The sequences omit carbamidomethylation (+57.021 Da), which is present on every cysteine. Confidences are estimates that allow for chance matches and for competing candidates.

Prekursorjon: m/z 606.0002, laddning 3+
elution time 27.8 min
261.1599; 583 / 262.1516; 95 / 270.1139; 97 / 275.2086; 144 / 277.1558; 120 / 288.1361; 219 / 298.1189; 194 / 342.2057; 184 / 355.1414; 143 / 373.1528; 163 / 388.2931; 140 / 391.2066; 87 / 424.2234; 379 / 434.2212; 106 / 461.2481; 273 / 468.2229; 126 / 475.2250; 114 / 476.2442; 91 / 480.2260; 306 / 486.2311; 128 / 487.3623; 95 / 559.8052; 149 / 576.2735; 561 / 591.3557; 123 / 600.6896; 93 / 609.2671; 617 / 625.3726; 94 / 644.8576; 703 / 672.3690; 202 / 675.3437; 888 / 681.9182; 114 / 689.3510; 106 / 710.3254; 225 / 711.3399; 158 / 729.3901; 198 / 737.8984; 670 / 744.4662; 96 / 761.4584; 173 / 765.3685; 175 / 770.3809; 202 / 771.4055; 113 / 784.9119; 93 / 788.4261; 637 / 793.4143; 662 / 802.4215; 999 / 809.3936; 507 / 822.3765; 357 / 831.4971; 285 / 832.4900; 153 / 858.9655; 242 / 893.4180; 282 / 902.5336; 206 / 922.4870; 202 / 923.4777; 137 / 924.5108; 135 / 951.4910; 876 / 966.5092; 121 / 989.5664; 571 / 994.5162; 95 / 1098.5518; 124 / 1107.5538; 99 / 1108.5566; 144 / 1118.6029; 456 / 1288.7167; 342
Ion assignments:
mz,ion
802.4215,y14^2
644.8576,y12^2
737.8984,y13^2
793.4143,y14-H2O^2
989.5664,y9
1118.6029,y10
1288.7167,y12
831.4971,y7
858.9655,y15^2
902.5336,y8
729.3901,y13-NH3^2
342.2057,b3
373.1528,int. EWG
559.8052,y10^2
275.2086,y2
355.1414,int. EWG-H2O
388.2931,y3
744.4662,y6
487.3623,y4
Plausible peptides:
1. VIEWGLESASQEVLKK: 0.99
Formula: C82H134N20O26
Calculated mass: 1814.9778 Da
Precursor error: +0.5 ppm
Share of listed intensity explained: 38%
Protein match: Radical SAM domain protein (MXAN_4603, Q1D3K2)
Taxon: Myxococcus xanthus
Precursor neutral mass: 1814.979 Da

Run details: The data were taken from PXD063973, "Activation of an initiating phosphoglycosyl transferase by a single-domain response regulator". Taxon: Myxococcus xanthus DK 1622. Experimental condition: strain: DK1622 background; material: cells. The peptides result from digestion with trypsin. The mass spectrometer used was Orbitrap Exploris 480, with HCD as the fragmentation method.